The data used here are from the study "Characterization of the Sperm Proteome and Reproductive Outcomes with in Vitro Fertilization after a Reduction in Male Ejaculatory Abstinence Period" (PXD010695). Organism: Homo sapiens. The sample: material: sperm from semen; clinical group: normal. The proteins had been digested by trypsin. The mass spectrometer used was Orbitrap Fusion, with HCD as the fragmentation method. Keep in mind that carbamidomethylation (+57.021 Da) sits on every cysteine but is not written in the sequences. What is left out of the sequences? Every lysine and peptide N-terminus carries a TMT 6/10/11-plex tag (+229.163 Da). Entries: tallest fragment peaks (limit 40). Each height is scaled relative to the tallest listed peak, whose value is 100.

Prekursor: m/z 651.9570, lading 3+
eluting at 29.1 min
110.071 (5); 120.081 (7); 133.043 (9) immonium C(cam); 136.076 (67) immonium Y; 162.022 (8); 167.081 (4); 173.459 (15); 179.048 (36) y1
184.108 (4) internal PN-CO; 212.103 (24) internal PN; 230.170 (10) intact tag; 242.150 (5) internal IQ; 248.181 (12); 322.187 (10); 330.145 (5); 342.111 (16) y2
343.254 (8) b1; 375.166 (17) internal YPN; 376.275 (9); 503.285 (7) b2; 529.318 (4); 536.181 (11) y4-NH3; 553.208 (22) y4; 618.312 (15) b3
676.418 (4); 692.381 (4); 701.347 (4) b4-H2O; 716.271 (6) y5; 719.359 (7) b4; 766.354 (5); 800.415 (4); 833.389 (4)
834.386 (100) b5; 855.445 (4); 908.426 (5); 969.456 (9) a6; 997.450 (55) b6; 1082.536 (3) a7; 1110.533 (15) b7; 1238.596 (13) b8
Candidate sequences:
- ICDTDYIQYPNYC (prob. 99%)
Calculated mass: 1952.8487 Da
Intensity explained: 81%
Species: Homo sapiens
Stretches of unproven order: P10-N11